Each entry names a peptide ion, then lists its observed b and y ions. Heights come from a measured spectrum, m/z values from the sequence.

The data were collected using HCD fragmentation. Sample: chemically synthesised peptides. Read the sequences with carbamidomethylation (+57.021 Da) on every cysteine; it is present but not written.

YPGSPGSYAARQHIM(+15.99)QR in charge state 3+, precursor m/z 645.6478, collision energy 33
175.119 [11.8] "y1"
261.123 [13.4] "b2"
318.145 [4.7] "b3"
405.177 [10.8] "b4"
645.330 [55.6] "y10^2"
688.846 [10.2] "y11^2"
717.357 [19.8] "y12^2"
743.365 [3.0] "b14^2"
765.883 [100.0] "y13^2"
809.399 [17.1] "y14^2"
837.910 [92.6] "y15^2"
886.436 [25.9] "y16^2"

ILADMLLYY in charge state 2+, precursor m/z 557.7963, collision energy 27
182.081 [100.0] "y1"
227.175 [17.8] "b2"
345.145 [56.1] "y2"
544.280 [38.9] "b5"
657.364 [63.0] "b6"
770.448 [23.6] "b7"

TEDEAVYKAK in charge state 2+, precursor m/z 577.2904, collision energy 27
147.113 [25.3] "y1"
218.150 [17.5] "y2"
231.098 [63.8] "b2"
346.124 [33.7] "b3"
346.245 [10.6] "y3"
462.245 [22.7] "y8^2"
475.167 [8.1] "b4"
509.308 [29.7] "y4"
526.767 [14.6] "y9^2"
546.204 [15.8] "b5"
608.377 [20.1] "y5"
679.414 [26.8] "y6"
808.456 [23.1] "y7"
923.483 [100.0] "y8"
1007.468 [7.2] "b9"

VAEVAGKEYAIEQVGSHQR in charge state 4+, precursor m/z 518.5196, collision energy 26
171.113 [44.5] "b2"
175.119 [1.7] "y1"
292.649 [7.1] "y5^2"
300.155 [26.4] "b3"
303.178 [6.8] "y2"
342.183 [5.4] "y6^2"
351.853 [1.3] "y9^3"
399.224 [4.3] "b4"
406.212 [6.2] "y7^2"
440.236 [4.0] "y3"
470.261 [4.7] "b5"
470.733 [16.5] "y8^2"
509.764 [7.4] "b10^2"
527.268 [22.8] "y4"
527.275 [22.8] "y9^2"
527.282 [22.8] "b6"
534.606 [16.5] "y14^3"
558.285 [54.8] "y15^3"
562.794 [11.2] "y10^2"
584.290 [51.6] "y5"
591.308 [46.9] "y16^3"
632.987 [1.4] "b18^3"
634.322 [100.0] "y17^3"
644.326 [8.1] "y11^2"
658.001 [89.4] "y18^3"
683.358 [19.8] "y6"
708.847 [12.4] "y12^2"
784.420 [5.3] "b8"
801.405 [11.2] "y14^2"
811.417 [13.4] "y7"
836.924 [18.4] "y15^2"
886.458 [5.6] "y16^2"
940.460 [8.5] "y8"
947.483 [2.2] "b9"
1018.520 [4.7] "b10"

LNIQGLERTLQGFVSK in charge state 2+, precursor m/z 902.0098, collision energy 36
147.113 [30.5] "y1"
228.134 [100.0] "b2"
234.145 [86.9] "y2"
333.213 [21.4] "y3"
341.218 [20.0] "b3"
537.303 [13.6] "y5"
788.446 [4.8] "y14^2"
845.468 [4.7] "y15^2"
924.526 [4.3] "b8"
1025.574 [5.9] "b9"
1035.595 [6.2] "y9"
1138.658 [15.1] "b10"
1164.637 [7.7] "y10"
1266.716 [16.1] "b11"
1323.738 [8.5] "b12"
1334.743 [20.5] "y12"
1462.801 [8.7] "y13"
1470.806 [6.8] "b13"

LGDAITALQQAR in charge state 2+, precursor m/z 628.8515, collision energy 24
171.113 [2.3] "b2"
175.119 [3.3] "y1"
246.156 [4.4] "y2"
286.140 [14.5] "b3"
357.177 [40.0] "b4"
374.215 [8.0] "y3"
394.225 [0.8] "y7^2"
450.767 [1.8] "y8^2"
470.261 [22.7] "b5"
486.285 [0.6] "y9^2"
502.273 [17.8] "y4"
543.799 [1.0] "y10^2"
571.309 [5.7] "b6"
572.309 [1.8] "y11^2"
615.357 [24.2] "y5"
642.346 [7.7] "b7"
686.394 [29.6] "y6"
755.430 [3.9] "b8"
787.442 [100.0] "y7"
883.488 [2.3] "b9"
900.526 [20.8] "y8"
971.563 [5.2] "y9"
1011.547 [1.3] "b10"
1082.584 [1.2] "b11"
1086.590 [2.4] "y10"
1143.612 [3.6] "y11"

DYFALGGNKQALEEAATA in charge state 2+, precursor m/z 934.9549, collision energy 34
191.103 [34.9] "y2"
262.140 [5.7] "y3"
279.098 [95.5] "b2"
426.166 [100.0] "b3"
497.203 [71.9] "b4"
547.767 [8.8] "b10^2"
583.285 [27.3] "b11^2"
610.287 [26.6] "b5"
667.309 [6.9] "b6"
704.346 [10.2] "y7"
704.349 [10.2] "b13^2"
1094.526 [17.3] "b10"
1165.564 [31.7] "b11"

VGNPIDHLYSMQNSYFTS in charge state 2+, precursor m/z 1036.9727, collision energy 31
104.052 [7.8] "M immonium"
106.050 [1.1] "y1"
136.074 [96.3] "Y immonium"
157.097 [10.5] "b2"
207.098 [43.4] "y2"
271.140 [31.9] "b3"
354.166 [18.4] "y3"
368.193 [4.8] "b4"
481.277 [5.6] "b5"
517.229 [4.3] "y4"
548.775 [5.2] "b10^2"
596.304 [7.7] "b6"
614.295 [3.5] "b11^2"
678.324 [21.9] "b12^2"
733.363 [47.1] "b7"
735.346 [11.9] "b13^2"
778.862 [36.1] "b14^2"
846.447 [91.9] "b8"
1009.510 [100.0] "b9"
1096.542 [40.5] "b10"
1227.583 [38.5] "b11"
1355.641 [44.0] "b12"
1469.684 [20.3] "b13"
1556.716 [17.9] "b14"
1719.780 [9.6] "b15"

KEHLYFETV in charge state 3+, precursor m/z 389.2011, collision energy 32
110.071 [38.7] "H immonium"
118.086 [100.0] "y1"
198.106 [2.1] "b3^2"
219.134 [16.2] "y2"
254.648 [3.6] "b4^2"
258.145 [9.3] "b2"
336.179 [23.8] "b5^2"
395.204 [35.3] "b3"
409.713 [27.0] "b6^2"
474.235 [9.6] "b7^2"
508.288 [59.0] "b4"
671.351 [65.6] "b5"
818.420 [21.7] "b6"
947.462 [10.9] "b7"

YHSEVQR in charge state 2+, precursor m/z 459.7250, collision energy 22
175.119 [5.6] "y1"
301.130 [61.5] "b2"
303.178 [7.9] "y2"
378.193 [50.8] "y6^2"
388.162 [1.5] "b3"
402.246 [13.9] "y3"
531.289 [6.3] "y4"
618.321 [100.0] "y5"
755.379 [2.0] "y6"

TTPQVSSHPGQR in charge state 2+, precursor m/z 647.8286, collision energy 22
203.103 [2.1] "b2"
360.199 [0.3] "y3"
428.214 [1.1] "b4"
457.252 [6.5] "y4"
498.254 [0.2] "y9^2"
527.282 [2.1] "b5"
546.781 [100.0] "y10^2"
594.311 [1.7] "y5"
597.305 [2.3] "y11^2"
614.314 [0.4] "b6"
681.343 [1.7] "y6"
701.346 [0.2] "b7"
768.375 [6.6] "y7"
838.405 [3.3] "b8"
867.443 [2.8] "y8"
995.502 [0.7] "y9"
1092.554 [3.6] "y10"